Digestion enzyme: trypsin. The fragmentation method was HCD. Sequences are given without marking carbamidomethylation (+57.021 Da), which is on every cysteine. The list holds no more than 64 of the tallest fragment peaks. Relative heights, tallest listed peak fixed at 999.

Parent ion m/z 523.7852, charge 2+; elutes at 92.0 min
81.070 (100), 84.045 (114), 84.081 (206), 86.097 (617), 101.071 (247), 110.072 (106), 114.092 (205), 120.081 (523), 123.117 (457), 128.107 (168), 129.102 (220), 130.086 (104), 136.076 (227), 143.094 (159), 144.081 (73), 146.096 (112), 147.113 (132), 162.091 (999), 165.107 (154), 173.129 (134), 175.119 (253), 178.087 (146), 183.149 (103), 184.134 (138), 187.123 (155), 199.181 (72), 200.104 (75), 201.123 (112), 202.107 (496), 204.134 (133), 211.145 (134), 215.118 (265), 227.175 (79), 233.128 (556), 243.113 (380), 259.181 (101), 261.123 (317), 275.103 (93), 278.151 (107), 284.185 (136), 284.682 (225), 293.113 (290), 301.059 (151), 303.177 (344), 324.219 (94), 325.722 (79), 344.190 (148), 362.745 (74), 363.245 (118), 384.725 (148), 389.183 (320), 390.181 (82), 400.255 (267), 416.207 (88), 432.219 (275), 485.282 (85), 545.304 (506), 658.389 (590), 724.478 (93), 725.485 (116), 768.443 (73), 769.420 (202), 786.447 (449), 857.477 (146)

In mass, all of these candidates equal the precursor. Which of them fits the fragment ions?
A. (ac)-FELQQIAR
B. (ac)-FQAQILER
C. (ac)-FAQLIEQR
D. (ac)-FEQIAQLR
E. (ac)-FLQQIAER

Candidate C: (ac)-FAQLIEQR. Matching b and y ions: 3 for A, 4 for B, 9 for C, 2 for D and 2 for E.

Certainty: 85%
What each peak is: 84.045 (E-H2O immonium); 86.097 (L/I immonium); 101.071 (Q immonium); 120.081 (F immonium); 162.091 (a1); 175.119 (y1); 199.181 (internal-LI-CO); 200.104 (internal-AQ); 227.175 (internal-LI); 233.128 (a2); 243.113 (b2-H2O); 261.123 (b2); 303.177 (y2); 384.725 (y6-H2O 2+); 389.183 (b3); 432.219 (y3); 545.304 (y4); 658.389 (y5); 768.443 (y6-H2O); 769.420 (y6-NH3); 786.447 (y6); 857.477 (y7)